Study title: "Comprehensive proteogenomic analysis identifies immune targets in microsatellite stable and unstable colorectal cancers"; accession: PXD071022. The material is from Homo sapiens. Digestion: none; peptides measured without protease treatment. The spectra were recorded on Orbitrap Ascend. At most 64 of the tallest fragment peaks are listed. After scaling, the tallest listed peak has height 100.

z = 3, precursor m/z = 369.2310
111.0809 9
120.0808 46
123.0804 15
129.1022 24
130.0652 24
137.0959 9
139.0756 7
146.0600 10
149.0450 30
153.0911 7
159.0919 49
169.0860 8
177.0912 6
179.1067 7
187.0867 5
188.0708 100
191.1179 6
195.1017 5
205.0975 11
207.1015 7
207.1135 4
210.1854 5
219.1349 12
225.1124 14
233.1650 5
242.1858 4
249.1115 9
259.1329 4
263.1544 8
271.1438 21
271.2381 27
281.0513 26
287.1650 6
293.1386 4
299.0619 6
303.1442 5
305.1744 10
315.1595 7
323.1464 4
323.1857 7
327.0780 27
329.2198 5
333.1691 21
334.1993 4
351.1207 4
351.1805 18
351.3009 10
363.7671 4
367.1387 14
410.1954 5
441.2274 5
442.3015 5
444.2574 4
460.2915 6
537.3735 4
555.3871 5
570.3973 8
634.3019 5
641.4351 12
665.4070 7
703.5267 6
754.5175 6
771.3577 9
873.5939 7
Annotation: 205.10 y1 +W, 570.40 b5, 641.44 b6 +A, 754.52 b7 +L, 187.09 y1-H2O, 120.08 immonium F, 159.09 immonium W
Sequence: KSKLIALFW
Match confidence: medium
Also possible: KSLLKIFAW (very low)
The evidence is split between these peptides.
Neutral mass: 1104.671 Da